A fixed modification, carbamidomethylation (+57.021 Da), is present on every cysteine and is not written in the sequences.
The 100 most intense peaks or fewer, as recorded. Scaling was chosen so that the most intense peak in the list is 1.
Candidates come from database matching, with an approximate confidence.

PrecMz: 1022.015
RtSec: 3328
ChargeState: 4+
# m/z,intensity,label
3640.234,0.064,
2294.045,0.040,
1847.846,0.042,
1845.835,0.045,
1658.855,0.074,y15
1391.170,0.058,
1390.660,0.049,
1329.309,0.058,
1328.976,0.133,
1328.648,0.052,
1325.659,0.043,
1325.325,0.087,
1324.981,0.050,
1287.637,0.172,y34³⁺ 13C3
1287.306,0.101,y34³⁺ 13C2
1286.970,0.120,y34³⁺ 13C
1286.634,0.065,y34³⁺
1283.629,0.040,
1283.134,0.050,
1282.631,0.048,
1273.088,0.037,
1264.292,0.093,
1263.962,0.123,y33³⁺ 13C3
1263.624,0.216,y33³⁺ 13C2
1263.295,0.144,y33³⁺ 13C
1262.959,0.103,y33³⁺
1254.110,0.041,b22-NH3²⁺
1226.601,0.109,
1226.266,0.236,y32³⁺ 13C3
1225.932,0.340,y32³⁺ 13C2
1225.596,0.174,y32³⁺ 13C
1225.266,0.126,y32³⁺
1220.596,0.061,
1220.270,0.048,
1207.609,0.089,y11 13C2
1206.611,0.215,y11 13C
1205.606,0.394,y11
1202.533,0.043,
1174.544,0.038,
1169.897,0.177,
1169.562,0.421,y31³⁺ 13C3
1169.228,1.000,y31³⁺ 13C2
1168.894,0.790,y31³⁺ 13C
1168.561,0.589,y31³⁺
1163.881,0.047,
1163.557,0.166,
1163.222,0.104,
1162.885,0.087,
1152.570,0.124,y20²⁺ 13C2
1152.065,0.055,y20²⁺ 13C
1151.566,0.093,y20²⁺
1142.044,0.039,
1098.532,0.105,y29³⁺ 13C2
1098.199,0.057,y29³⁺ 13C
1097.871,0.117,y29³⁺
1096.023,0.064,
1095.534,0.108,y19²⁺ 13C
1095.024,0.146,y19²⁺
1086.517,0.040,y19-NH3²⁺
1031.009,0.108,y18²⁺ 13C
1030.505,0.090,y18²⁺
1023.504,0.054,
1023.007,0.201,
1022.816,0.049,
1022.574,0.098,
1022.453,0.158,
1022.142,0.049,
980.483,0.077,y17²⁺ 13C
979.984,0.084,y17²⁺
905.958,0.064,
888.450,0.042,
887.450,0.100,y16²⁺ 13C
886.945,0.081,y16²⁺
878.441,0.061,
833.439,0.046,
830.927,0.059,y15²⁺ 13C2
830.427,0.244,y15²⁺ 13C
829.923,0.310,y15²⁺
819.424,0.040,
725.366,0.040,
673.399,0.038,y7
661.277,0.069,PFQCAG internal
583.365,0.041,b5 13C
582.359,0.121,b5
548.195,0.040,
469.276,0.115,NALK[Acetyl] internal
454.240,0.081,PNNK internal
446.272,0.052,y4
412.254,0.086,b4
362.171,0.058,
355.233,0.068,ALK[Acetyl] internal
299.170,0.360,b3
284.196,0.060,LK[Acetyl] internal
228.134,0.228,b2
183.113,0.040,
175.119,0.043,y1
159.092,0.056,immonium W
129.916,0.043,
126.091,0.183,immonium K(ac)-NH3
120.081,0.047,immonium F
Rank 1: LNALK[Acetyl]PDNRIESEGGFIETWNPNNKPFQCAGVALSR [good]
Formula: C179H278N52O56S; Calculated monoisotopic mass: 4084.0225 Da; Explained intensity: 75%; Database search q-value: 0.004; Measured neutral mass: 4084.031 Da; Residues whose order the peaks leave open: L1-N2, P6-D7, N8-F16, P22-K25, P26-C29, A30-V32, A33-S35

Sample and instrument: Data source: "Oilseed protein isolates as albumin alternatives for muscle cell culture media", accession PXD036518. Conditions of this sample: organism: Glycine max; material: soybean protein isolate; extract: alkaline extraction, acid precipitation, soluble at pH 7.2, ultrafiltration 3 kDa. The peptides result from digestion with trypsin. Fragmentation by HCD; spectra measured on Orbitrap Exploris 480.